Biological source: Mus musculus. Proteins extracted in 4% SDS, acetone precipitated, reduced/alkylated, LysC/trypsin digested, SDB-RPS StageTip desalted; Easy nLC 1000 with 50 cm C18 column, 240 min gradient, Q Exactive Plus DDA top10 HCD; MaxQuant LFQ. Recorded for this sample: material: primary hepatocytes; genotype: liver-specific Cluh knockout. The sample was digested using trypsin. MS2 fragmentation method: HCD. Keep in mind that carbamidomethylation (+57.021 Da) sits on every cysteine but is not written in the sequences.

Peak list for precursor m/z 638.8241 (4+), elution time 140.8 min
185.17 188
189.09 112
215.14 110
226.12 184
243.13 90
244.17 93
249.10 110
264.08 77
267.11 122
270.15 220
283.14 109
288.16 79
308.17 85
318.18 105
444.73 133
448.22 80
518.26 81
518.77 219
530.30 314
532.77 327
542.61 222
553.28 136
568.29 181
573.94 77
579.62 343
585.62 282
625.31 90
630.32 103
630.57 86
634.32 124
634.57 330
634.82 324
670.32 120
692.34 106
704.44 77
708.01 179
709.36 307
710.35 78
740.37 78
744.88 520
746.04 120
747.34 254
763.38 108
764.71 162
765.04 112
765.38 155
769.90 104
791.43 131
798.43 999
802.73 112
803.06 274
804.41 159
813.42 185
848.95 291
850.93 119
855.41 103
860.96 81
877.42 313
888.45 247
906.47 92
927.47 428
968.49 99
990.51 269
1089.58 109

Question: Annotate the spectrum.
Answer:
798.43,b(6)
744.88,y(13)²⁺
927.47,b(7)
634.57,parent-NH3⁴⁺
532.77,b(8)²⁺
634.82,parent-NH3⁴⁺ 13C
530.30,y(9)²⁺
709.36,y(12)²⁺
585.62,y(15)³⁺
803.06,b(20)³⁺ 13C
747.34,b(12)²⁺
542.61,y(14)³⁺
568.29,b(9)²⁺
708.01,b(17)³⁺
764.71,b(19)³⁺
634.32,parent-H2O⁴⁺
267.11,internal EH
670.32,b(16)³⁺
802.73,b(20)³⁺
249.10,internal EH-H2O
318.18,y(3)
625.31,b(10)²⁺

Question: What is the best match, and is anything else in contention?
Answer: WLRNIDEHANEDVERMLLGNK
Probability correct: 0.99

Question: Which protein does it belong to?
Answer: Ras-related protein Rab-10 (Rab10, P61027), residues 103 to 123.

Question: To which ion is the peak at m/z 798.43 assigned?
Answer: m/z: 798.43 | Ion: b(6) | Description: the first 6 residues (WLRNID), charge 1+

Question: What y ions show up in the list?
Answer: y3, y9, y12, y13, y14 and y15.